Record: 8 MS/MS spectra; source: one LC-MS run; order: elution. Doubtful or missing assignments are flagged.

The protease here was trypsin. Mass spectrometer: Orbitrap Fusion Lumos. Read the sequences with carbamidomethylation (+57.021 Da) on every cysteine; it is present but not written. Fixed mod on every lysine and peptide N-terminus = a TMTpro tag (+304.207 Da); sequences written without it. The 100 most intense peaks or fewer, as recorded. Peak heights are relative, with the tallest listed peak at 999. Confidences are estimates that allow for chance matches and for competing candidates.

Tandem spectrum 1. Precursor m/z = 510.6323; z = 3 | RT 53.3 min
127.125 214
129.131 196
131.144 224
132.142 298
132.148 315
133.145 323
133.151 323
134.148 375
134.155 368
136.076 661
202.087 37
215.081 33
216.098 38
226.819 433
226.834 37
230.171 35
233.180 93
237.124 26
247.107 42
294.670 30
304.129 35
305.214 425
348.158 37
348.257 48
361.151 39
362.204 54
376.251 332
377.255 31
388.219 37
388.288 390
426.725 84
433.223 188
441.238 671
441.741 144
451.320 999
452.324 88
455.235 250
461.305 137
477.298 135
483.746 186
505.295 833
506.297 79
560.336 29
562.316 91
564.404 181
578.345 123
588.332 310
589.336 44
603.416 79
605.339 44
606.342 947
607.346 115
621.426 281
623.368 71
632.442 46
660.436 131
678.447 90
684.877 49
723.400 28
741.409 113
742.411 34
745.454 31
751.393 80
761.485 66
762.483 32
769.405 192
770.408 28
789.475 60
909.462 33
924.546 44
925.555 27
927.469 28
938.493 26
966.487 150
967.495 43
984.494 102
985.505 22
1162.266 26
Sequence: AETYT(-h2o)GGLK (fairly confident, 90%)
Mass error: +0.3 ppm
Matched intensity: 73%
Neutral mass: 1528.875 Da
Peak assignments:
- reporter, 127.13
- reporter, 129.13
- reporter, 131.14
- reporter, 132.14
- reporter, 132.15
- reporter, 133.15
- reporter, 133.15
- reporter, 134.15
- reporter, 134.16
- imm Y, 136.08
- internal YT(-h2o), 247.11
- internal YT(-h2o)G, 304.13
- whole tag, 305.21
- internal TYT(-h2o), 348.16
- a1, 348.26
- internal YT(-h2o)GG, 361.15
- b1, 376.25
- b1 isotope, 377.26
- y1, 451.32
- y1 isotope, 452.32
- a2, 477.30
- b2, 505.30
- b2 isotope, 506.30
- y2, 564.40
- a3, 578.35
- b3-H2O, 588.33
- b3-H2O isotope, 589.34
- y3-H2O, 603.42
- b3, 606.34
- b3 isotope, 607.35
- y3, 621.43
- y4-H2O, 660.44
- y4, 678.45
- a4, 741.41
- a4 isotope, 742.41
- b4-H2O, 751.39
- y5, 761.49
- y5 isotope, 762.48
- b4, 769.41
- b4 isotope, 770.41
- b6, 909.46
- y6, 924.55
- y6 isotope, 925.56
- a7, 938.49
- b7, 966.49
- b7 isotope, 967.50

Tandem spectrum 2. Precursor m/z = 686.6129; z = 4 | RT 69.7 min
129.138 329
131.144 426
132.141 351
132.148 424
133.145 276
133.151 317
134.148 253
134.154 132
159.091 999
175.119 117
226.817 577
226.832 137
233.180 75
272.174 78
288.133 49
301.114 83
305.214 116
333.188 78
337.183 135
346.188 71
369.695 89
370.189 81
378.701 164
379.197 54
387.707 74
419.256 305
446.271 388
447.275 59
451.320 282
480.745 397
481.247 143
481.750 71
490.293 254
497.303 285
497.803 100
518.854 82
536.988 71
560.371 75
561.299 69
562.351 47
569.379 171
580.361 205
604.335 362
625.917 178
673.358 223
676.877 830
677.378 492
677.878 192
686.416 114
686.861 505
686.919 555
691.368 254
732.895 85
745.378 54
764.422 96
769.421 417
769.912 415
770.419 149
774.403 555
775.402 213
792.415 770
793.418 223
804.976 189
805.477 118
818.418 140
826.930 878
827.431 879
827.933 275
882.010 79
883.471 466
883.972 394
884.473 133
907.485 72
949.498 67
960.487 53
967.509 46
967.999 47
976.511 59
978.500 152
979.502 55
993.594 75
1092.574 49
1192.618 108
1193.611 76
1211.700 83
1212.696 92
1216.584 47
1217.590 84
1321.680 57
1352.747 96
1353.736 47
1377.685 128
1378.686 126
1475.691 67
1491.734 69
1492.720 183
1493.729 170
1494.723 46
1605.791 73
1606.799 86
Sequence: NANSTWLN(deam)GQPFDKDLSAR (fairly confident, 90%); else NANSTWLNGQ(deam)PFDKDLSAR (doubtful, 5%)
Localization is not certain.
Mass error: +0.1 ppm
Matched intensity: 66%
Neutral mass: 2742.422 Da
Peak assignments (top candidate):
- reporter, 129.14
- reporter, 131.14
- reporter, 132.14
- reporter, 132.15
- reporter, 133.15
- reporter, 133.15
- reporter, 134.15
- reporter, 134.15
- imm W, 159.09
- y1, 175.12
- internal TW, 288.13
- internal N(deam)GQ, 301.11
- whole tag, 305.21
- y3, 333.19
- b1, 419.26
- y4, 446.27
- y4 isotope, 447.28
- b2, 490.29
- y6^2, 497.30
- y6^2 isotope, 497.80
- y5, 561.30
- b3, 604.34
- b4-H2O, 673.36
- y9^2, 676.88
- y9^2 isotope, 677.38
- y9^2 2nd isotope, 677.88
- b4, 691.37
- a5, 764.42
- y11^2, 769.42
- b5-H2O, 774.40
- b5-H2O isotope, 775.40
- b5, 792.42
- b5 isotope, 793.42
- y12-NH3^2, 818.42
- y12^2, 826.93
- y12^2 isotope, 827.43
- y12^2 2nd isotope, 827.93
- y13^2, 883.47
- y13^2 isotope, 883.97
- y13^2 2nd isotope, 884.47
- internal PFDKD, 907.49
- b6-H2O, 960.49
- y14-H2O^2, 967.51
- y14-NH3^2, 968.00
- y14^2, 976.51
- b6, 978.50
- b6 isotope, 979.50
- y6, 993.59
- y9, 1352.75

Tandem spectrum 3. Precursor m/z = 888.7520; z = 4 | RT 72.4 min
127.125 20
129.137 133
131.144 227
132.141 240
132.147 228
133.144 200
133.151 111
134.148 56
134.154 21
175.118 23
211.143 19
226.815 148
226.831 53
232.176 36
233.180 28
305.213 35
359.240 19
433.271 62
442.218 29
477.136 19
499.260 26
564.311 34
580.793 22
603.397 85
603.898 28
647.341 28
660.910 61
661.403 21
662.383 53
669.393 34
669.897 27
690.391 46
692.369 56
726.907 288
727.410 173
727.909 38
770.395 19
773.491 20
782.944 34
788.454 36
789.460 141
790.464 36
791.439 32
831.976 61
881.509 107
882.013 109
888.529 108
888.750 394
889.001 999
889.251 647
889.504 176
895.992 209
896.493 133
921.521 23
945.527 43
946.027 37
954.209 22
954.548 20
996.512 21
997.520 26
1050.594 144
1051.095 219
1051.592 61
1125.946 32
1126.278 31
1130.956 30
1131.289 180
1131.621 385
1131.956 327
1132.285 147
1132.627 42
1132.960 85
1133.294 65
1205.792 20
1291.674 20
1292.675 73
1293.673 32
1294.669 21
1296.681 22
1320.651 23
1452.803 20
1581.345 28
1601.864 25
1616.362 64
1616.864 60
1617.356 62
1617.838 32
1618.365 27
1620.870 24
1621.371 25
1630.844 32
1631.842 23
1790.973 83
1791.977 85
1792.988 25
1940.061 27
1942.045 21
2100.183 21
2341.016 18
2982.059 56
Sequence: QMQVGGKDPLVPEEN(deam)DKTTVIALR (confident, 98%)
Mass error: -1.7 ppm
Matched intensity: 67%
Neutral mass: 3550.979 Da
Peak assignments:
- reporter, 127.13
- reporter, 129.14
- reporter, 131.14
- reporter, 132.14
- reporter, 132.15
- reporter, 133.14
- reporter, 133.15
- reporter, 134.15
- reporter, 134.15
- y1, 175.12
- internal PL, 211.14
- whole tag, 305.21
- y3, 359.24
- b1, 433.27
- b2, 564.31
- y8^2, 603.40
- y8^2 isotope, 603.90
- y9^2, 660.91
- b7^2, 669.39
- b7^2 isotope, 669.90
- b3, 692.37
- b8^2, 726.91
- b8^2 isotope, 727.41
- b8^2 2nd isotope, 727.91
- y7, 773.49
- y11^2, 782.94
- b4, 791.44
- b10^2, 831.98
- b11^2, 881.51
- b11^2 isotope, 882.01
- precursor^4, 888.75
- precursor^4 isotope, 889.00
- precursor^4 2nd isotope, 889.25
- precursor^4 3rd isotope, 889.50
- y13^2, 895.99
- y13^2 isotope, 896.49
- y14^2, 945.53
- y14^2 isotope, 946.03
- y21^3, 954.21
- y21^3 isotope, 954.55
- y16^2, 1050.59
- y16^2 isotope, 1051.10
- y16^2 2nd isotope, 1051.59
- y8, 1205.79
- b8, 1452.80
- y13, 1790.97
- y13 isotope, 1791.98
- y13 2nd isotope, 1792.99
- y16, 2100.18

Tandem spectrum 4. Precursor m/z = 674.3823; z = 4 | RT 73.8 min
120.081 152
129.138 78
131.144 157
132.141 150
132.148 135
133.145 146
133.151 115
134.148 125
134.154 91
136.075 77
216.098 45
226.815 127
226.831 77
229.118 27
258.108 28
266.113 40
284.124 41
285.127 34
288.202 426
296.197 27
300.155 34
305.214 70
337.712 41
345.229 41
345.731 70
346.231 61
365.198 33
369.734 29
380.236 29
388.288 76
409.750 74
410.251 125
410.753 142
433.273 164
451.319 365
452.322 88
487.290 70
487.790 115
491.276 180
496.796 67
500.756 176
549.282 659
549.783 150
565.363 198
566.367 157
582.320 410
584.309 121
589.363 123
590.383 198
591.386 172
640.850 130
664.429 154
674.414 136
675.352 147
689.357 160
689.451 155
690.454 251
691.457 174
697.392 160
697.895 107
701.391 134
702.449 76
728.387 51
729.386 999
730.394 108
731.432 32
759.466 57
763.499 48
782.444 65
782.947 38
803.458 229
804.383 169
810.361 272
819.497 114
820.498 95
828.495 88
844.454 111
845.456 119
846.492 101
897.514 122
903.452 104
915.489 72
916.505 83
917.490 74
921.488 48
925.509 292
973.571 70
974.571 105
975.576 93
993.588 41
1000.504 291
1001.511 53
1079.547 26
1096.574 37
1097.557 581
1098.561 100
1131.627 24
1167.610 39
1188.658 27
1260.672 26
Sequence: QIQEINTGILIAN(deam)GADMKR (leaning, 80%)
Neutral mass: 2693.500 Da
Peak assignments:
- reporter, 129.14
- reporter, 131.14
- reporter, 132.14
- reporter, 132.15
- reporter, 133.15
- reporter, 133.15
- reporter, 134.15
- reporter, 134.15
- whole tag, 305.21
- y3^2, 369.73
- b1, 433.27
- y6^2, 491.28
- y8^2, 584.31
- y9^2, 640.85
- y10^2, 697.39
- y10^2 isotope, 697.90
- y12^2, 782.44
- y12^2 isotope, 782.95
- b4, 803.46
- y7-NH3, 1079.55
- y7, 1096.57
- b7, 1131.63
- y8, 1167.61
- b8, 1188.66

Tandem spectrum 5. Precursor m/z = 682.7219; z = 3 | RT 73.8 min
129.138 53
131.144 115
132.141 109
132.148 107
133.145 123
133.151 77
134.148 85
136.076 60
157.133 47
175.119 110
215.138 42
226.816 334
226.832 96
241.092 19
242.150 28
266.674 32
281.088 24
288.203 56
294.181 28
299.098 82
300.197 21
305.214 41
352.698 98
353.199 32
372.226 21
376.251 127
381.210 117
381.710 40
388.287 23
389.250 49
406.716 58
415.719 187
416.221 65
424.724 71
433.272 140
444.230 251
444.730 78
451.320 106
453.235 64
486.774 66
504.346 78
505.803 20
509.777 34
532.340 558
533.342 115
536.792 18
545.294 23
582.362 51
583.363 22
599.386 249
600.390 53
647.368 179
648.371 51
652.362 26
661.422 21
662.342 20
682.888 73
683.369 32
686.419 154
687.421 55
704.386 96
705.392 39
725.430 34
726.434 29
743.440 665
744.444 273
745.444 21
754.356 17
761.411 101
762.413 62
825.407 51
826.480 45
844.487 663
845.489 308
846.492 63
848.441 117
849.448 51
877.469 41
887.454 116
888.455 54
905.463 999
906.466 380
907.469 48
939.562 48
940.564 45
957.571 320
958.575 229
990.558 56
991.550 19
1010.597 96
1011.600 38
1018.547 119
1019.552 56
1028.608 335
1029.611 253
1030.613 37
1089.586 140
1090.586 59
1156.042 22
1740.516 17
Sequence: AGVN(deam)GGSGIALTGSPITLR (confident, 99%)
Mass error: -0.1 ppm
Matched intensity: 79%
Neutral mass: 2045.144 Da
Peak assignments:
- reporter, 129.14
- reporter, 131.14
- reporter, 132.14
- reporter, 132.15
- reporter, 133.15
- reporter, 133.15
- reporter, 134.15
- y1, 175.12
- internal LT, 215.14
- internal GIA, 242.15
- y2, 288.20
- y5^2, 300.20
- whole tag, 305.21
- y7^2, 372.23
- b1, 376.25
- y3, 389.25
- b2, 433.27
- a3, 504.35
- y10-H2O^2, 505.80
- b3, 532.34
- b3 isotope, 533.34
- y5-NH3, 582.36
- y5-NH3 isotope, 583.36
- y5, 599.39
- y5 isotope, 600.39
- b4, 647.37
- b4 isotope, 648.37
- y6, 686.42
- y6 isotope, 687.42
- b5, 704.39
- b5 isotope, 705.39
- y7-H2O, 725.43
- y7-H2O isotope, 726.43
- y7, 743.44
- y7 isotope, 744.44
- y7 2nd isotope, 745.44
- b6, 761.41
- b6 isotope, 762.41
- y8-H2O, 826.48
- y8, 844.49
- y8 isotope, 845.49
- y8 2nd isotope, 846.49
- b7, 848.44
- b7 isotope, 849.45
- a8, 877.47
- b8-H2O, 887.45
- b8-H2O isotope, 888.46
- b8, 905.46
- b8 isotope, 906.47
- b8 2nd isotope, 907.47
- y9-H2O, 939.56
- y9-H2O isotope, 940.56
- y9, 957.57
- y9 isotope, 958.58
- a9, 990.56
- y10-H2O, 1010.60
- y10-H2O isotope, 1011.60
- b9, 1018.55
- b9 isotope, 1019.55
- y10, 1028.61
- y10 isotope, 1029.61
- y10 2nd isotope, 1030.61
- b10, 1089.59
- b10 isotope, 1090.59

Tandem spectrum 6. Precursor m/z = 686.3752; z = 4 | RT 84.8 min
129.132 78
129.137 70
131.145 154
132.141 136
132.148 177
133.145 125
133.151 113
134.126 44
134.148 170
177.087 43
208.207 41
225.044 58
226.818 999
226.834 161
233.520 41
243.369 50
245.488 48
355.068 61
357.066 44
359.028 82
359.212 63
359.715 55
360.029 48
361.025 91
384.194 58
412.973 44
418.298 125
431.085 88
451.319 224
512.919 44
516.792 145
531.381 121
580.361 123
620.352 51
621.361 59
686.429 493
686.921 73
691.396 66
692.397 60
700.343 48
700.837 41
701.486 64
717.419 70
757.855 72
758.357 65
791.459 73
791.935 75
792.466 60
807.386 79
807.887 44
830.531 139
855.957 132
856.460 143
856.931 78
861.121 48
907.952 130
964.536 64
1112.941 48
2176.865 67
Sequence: ILIGEVTVVDESEPFAHEK and a sodium ion in place of a proton (+21.982 Da), position not fixed by the fragments (fairly confident, 90%)
Neutral mass: 2741.472 Da
Peak assignments:
- reporter, 129.13
- reporter, 129.14
- reporter, 131.15
- reporter, 132.14
- reporter, 132.15
- reporter, 133.15
- reporter, 133.15
- reporter, 134.15
- y3^2, 359.21
- y3^2 isotope, 359.72
- b1, 418.30
- y1, 451.32
- y6^2, 516.79
- b2, 531.38
- y2, 580.36
- y9^2, 700.34
- b4, 701.49
- y3, 717.42
- y10^2, 757.86
- y10^2 isotope, 758.36
- y11^2, 807.39
- y11^2 isotope, 807.89
- b5, 830.53
- y12^2, 856.93

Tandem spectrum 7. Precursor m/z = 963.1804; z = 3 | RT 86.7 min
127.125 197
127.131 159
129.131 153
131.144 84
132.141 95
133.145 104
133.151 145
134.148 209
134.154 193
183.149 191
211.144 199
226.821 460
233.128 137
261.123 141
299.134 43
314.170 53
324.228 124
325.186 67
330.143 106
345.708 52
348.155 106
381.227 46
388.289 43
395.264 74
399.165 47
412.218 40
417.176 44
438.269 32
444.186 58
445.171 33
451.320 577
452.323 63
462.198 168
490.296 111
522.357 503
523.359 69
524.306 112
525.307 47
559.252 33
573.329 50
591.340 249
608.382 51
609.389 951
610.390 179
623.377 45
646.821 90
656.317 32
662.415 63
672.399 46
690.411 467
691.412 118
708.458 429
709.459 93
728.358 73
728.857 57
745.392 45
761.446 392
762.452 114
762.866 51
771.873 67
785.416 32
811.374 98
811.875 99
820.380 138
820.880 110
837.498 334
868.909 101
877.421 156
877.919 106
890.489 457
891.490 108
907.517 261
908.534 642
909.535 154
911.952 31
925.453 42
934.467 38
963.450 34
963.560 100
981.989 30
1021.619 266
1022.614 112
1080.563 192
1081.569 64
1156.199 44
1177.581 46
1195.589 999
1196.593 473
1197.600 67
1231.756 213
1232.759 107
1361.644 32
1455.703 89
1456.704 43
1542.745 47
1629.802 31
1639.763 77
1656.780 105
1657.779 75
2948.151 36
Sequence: GQTVAEW(kyn)DPYSNPIIAEVSAK (fairly confident, 90%)
Mass error: -2.3 ppm
Matched intensity: 81%
Neutral mass: 2886.519 Da
Peak assignments:
- reporter, 127.13
- reporter, 127.13
- reporter, 129.13
- reporter, 131.14
- reporter, 132.14
- reporter, 133.15
- reporter, 133.15
- reporter, 134.15
- reporter, 134.15
- internal PI-CO, 183.15
- internal PI, 211.14
- internal PY-CO, 233.13
- internal PY, 261.12
- internal SNP, 299.13
- internal IAE, 314.17
- internal PII, 324.23
- internal NPI, 325.19
- internal PYS-H2O, 330.14
- internal PYS, 348.16
- internal PIIA, 395.26
- internal SNPI, 412.22
- internal NPII, 438.27
- y1, 451.32
- y1 isotope, 452.32
- internal PYSN, 462.20
- b2, 490.30
- y2, 522.36
- y2 isotope, 523.36
- internal PIIAE, 524.31
- internal PIIAE isotope, 525.31
- internal PYSNP, 559.25
- b3-H2O, 573.33
- b3, 591.34
- y3, 609.39
- y3 isotope, 610.39
- internal PIIAEV, 623.38
- a4, 662.42
- b4-H2O, 672.40
- b4, 690.41
- b4 isotope, 691.41
- y4, 708.46
- y4 isotope, 709.46
- b5, 761.45
- b5 isotope, 762.45
- y5, 837.50
- b6, 890.49
- b6 isotope, 891.49
- y6, 908.53
- y6 isotope, 909.54
- y7, 1021.62
- y7 isotope, 1022.61
- b7, 1080.56
- b7 isotope, 1081.57
- b8-H2O, 1177.58
- b8, 1195.59
- b8 isotope, 1196.59
- b8 2nd isotope, 1197.60
- y9, 1231.76
- y9 isotope, 1232.76
- b10, 1455.70
- b10 isotope, 1456.70
- b11, 1542.75
- b12-NH3, 1639.76
- b12, 1656.78
- b12 isotope, 1657.78

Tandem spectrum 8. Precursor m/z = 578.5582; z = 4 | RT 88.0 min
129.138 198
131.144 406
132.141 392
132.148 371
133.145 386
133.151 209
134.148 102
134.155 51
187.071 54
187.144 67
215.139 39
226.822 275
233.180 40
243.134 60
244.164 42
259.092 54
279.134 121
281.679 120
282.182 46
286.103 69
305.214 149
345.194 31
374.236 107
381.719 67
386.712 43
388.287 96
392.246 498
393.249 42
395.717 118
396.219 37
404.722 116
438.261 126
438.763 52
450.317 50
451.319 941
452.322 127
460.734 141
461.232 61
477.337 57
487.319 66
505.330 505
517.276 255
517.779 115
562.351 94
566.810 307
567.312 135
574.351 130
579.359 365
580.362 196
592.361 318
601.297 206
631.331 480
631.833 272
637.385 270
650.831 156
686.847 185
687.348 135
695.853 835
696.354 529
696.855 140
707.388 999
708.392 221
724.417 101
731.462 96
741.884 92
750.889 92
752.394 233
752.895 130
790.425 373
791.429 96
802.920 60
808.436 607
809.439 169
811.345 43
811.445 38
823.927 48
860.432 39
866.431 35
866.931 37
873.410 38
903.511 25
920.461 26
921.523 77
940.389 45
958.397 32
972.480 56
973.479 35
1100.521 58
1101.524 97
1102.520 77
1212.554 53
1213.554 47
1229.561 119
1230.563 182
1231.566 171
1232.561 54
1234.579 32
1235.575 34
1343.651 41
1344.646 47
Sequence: not identified
Neutral mass: 2310.204 Da